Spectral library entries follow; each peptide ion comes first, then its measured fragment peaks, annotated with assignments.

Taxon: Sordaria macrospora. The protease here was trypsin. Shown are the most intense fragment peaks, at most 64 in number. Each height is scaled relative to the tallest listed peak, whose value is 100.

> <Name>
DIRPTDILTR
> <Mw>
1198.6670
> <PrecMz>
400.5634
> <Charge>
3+
mz	Relative intensity	ion
698.347	100	b6
389.250	94	y3
86.097	91	immonium L/I
201.123	49	a2
276.167	48	y2
486.285	32	y8^2+
583.320	31	b5
502.335	24	y4
175.119	22	y1
385.219	15	b3
470.235	14	internal RPTD
811.430	13	b7
617.360	9	y5
259.140	9	y2-17
229.118	6	b2
88.040	6	a1
371.240	5	y3-18
477.281	5	y8-18^2+
314.134	5	internal PTD
680.336	5	b6-18
626.364	4
815.464	4	y7
565.307	4	b5-18
452.225	4
158.092	4	y1-17
372.223	4	y3-17
313.209	3
310.187	3
195.129	3	y3^2+
477.772	3	y8-17^2+
327.213	3
215.139	3	internal LT
296.123	3	internal PTD-18
1084.643	3	y9
696.401	3
141.103	3
156.102	3
112.087	3	immonium R-17
199.180	3
654.323	2
718.406	2	y6
511.334	2
537.316	2
232.140	2
171.113	2
253.166	2
453.212	2
555.323	2	a5
663.314	2
345.223	2
539.378	2
354.216	2
115.087	2
144.077	2
600.344	2	parent^2+
120.080	2
539.298	2
183.112	2
350.182	2
251.671	2	y4^2+
357.225	2	a3
196.695	2
187.144	2	internal LT-28
638.323	1
Posterior probability: 99%

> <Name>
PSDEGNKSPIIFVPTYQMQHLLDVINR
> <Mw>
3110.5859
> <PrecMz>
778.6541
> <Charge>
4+
mz	Relative intensity	ion
1727.888	100	y14
979.569	56	y8
501.314	49	y4
729.429	33	y6
842.516	30	y7
1107.614	29	y9
1727.865	29	b16-18
616.344	26	y5
1238.658	25	y10
1138.557	20	b11
1025.482	17	b10
843.507	16
1179.532	16
402.245	16	y3
261.159	15	internal IF
279.117	15
815.348	14	b8
490.228	14	internal PTYQ
1227.562	14
219.148	12
728.318	11	b7
999.465	11
300.118	11	b3
765.893	10
1257.637	9	a12
251.121	9
1367.709	8	b13-17
289.159	8	y2
600.225	8	b6
1285.631	8	b12
233.164	7	internal IF-28
1366.706	7	y11
1066.452	7
886.388	7
856.422	6
750.329	6
1228.589	6
1278.604	5
765.376	5
988.005	5
1061.483	5
2877.188	5
292.127	5	internal YQ
471.292	5	internal PIIF
816.376	5
556.295	5
1150.130	5
780.317	5
914.455	5
749.330	4	internal PTYQMQ
298.176	4	internal SPI
643.316	4	b12^2+
1201.606	4
324.228	4	internal PII
631.275	4
274.187	4
570.361	4	internal PIIFV
821.416	4
914.980	4
583.201	4	b6-17
429.162	4	b4
877.205	3
573.286	3
815.924	3	y13^2+
Posterior probability: 99%

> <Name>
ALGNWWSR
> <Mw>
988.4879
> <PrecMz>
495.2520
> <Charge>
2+
mz	Relative intensity	ion
157.134	100	a2
805.375	76	y6
86.097	56	immonium L/I
185.128	28	b2
448.230	24	y3
634.309	19	y4
262.151	14	y2
159.092	11	immonium W
748.354	10	y5
788.347	9	y6-17
175.119	8	y1
242.150	4	b3
311.170	3
358.151	3	internal GNW
499.208	3
259.122	3
171.112	2	internal LG
172.072	2	internal GN
770.335	2
464.724	2
356.193	2	b4
431.202	2	y3-17
87.055	1	immonium N
617.282	1	y4-17
486.736	1	parent-17^2+
525.245	1	b5-17
196.974	1
141.065	1
273.135	1
Posterior probability: 99%

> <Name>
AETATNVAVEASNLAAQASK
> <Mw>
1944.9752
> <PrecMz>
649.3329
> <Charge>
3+
mz	Relative intensity	ion
575.315	100	y6
504.278	60	y5
1089.550	55	y11
889.480	55	y9
173.092	51	a2
201.087	50	b2
960.505	43	y10
802.439	38	y8
688.398	34	y7
687.332	29	b7
758.366	28	b8
1259.663	26	y13
1188.630	25	y12
740.358	25	b8-18
405.176	25
305.182	23	y3
1071.536	20	y11-18
669.317	19	b7-18
234.144	17	y2
155.082	17
433.239	16	y4
741.342	15	b8-17
943.477	13	y10-17
541.272	12
839.425	12	b9-18
229.118	12	internal VE
416.214	12	y4-17
171.112	12	internal VA
621.349	12
1171.583	12	y12-17
143.118	11	internal VA-28
315.166	11	internal TNV
302.135	11	b3
284.124	11	b3-18
570.251	10	b6-18
872.442	10	y9-17
386.203	10	internal ATNV
558.288	9	y6-17
670.301	9	b7-17
487.250	9	y5-17
588.259	9	b6
355.163	8	b4-18
197.252	7
857.432	6	b9
147.113	6	y1
216.099	6	internal TN
968.469	6	b10-18
379.687	6
399.200	6
571.240	5	b6-17
840.408	5	b9-17
598.286	5
300.155	5	internal AVE
622.286	5
497.235	5
235.108	5
469.237	5
893.446	5
540.270	5
786.403	5
415.230	5	y4-18
342.176	5	internal AAQA
369.176	4
388.185	4	internal TATN
Posterior probability: 99%